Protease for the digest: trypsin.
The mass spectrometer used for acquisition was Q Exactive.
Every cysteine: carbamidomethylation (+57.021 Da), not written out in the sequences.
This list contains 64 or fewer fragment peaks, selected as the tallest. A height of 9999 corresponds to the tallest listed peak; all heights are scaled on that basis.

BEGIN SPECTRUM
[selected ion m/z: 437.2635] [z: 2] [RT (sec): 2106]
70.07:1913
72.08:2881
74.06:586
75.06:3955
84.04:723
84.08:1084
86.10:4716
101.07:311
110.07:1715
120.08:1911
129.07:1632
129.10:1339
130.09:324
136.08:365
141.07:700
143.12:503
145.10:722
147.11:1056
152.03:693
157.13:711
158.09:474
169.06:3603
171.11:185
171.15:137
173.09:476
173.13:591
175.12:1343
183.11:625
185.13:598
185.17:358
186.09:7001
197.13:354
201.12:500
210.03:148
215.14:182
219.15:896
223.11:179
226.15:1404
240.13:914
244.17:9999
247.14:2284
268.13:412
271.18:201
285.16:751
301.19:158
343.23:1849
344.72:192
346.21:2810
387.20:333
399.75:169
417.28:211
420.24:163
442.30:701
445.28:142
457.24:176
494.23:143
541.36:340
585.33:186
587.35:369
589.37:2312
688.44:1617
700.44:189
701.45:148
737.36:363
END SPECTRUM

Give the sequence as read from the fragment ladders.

The precursor has m/z 437.2635 and charge 2+, which gives a neutral mass of 872.512 Da.

Stepping through the y ions from the C-terminus, beginning from water plus a proton (19.018):
y1 147.11: +128.09 = K
y2 244.17: +97.06 = P
y3 343.23: +99.06 = V
y4 442.30: +99.07 = V
y5 589.37: +147.07 = F
y6 688.44: +99.07 = V
From: last y ion; to: whole peptide (MH+); difference: 185.08 = possibly A + N, or G + Q

The b series goes from the N-terminus, and its starting value is a proton (1.007):
b2 186.09: +185.08 = possibly A + N, or G + Q
b3 285.16: +99.07 = V

Putting the steps together: [gap 185.08]VFVVPK. This is not a full sequence.

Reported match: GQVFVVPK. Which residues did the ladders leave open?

185.08: GQ, 185.080 by calculation
The peptide's calculated mass is 872.512 Da.

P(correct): 99%
Peaks accounted for: imm. P at 70.07, imm. V at 72.08, imm. Q-NH3 at 84.04, imm. K-NH3 at 84.08, imm. Q at 101.07, imm. F at 120.08, y(1)-H2O at 129.10, y(1)-NH3 at 130.09, y(1) at 147.11, a(2) at 158.09, b(2)-NH3 at 169.06, b(2) at 186.09, int VP at 197.13, int VF-CO at 219.15, y(2)-H2O at 226.15, y(2) at 244.17, int VF at 247.14, b(3)-NH3 at 268.13, b(3) at 285.16, y(3) at 343.23, int VFV at 346.21, y(4) at 442.30, int VFVV at 445.28, y(5) at 589.37, y(6) at 688.44